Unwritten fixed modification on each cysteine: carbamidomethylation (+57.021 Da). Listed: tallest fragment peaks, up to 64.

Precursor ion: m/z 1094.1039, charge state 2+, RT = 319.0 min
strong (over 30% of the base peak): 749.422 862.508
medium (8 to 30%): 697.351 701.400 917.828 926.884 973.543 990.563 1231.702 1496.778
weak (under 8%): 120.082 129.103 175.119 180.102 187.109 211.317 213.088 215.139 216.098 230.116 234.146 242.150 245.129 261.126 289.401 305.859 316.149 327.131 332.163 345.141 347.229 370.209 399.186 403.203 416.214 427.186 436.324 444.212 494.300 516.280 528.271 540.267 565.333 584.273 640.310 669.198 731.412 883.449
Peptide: QTDVLSALQQIQLPSAFLSK 0.99
Formula: C98H163N25O31
Theoretical neutral mass: 2186.1947 Da
Bond coverage: 11 of 19
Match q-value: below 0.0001
Source protein: RNA pseudouridine synthase domain containing protein (BN1205_108140, B9QMH6)
Position in protein: 4397-4416
Organism: Toxoplasma gondii
Measured neutral mass: 2186.193 Da
Stretches of unproven order: Q1-T2, L5-Q9, Q10-I11, P14-S15, S19-K20
Fragment annotation:
- immonium F, 120.08
- y(1)-H2O, 129.10
- b(2)-NH3, 213.09
- b(2), 230.12
- y(2), 234.15
- internal LQ, 242.15
- internal TDV, 316.15
- b(3)-H2O, 327.13
- b(3), 345.14
- y(3), 347.23
- internal LQQ, 370.21
- a(4), 416.21
- b(4)-NH3, 427.19
- b(4), 444.21
- y(4), 494.30
- internal PSAFL, 516.28
- b(5)-NH3, 540.27
- y(5), 565.33
- b(7)-H2O, 697.35
- y(7)-H2O, 731.41
- y(7), 749.42
- y(8), 862.51
- y(9)-NH3, 973.54
- y(9), 990.56
- y(11), 1231.70

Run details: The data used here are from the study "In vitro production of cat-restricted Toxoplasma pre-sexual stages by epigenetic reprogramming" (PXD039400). The study's record names Homo sapiens and Toxoplasma gondii RH. Sample conditions: strain: RH AP2XII-1 mAID / AP2XI-2 mAID; material: infected human foreskin fibroblast cells; genotype: AP2XII-1 and AP2XI-2 conditional double knockdown (auxin-inducible degron); treatment: indole-3-acetic acid (AP2 depletion); time: 48 h; medium: DMEM with 10% fetal bovine serum. Proteolysis: trypsin. Source instrument: Q Exactive HF.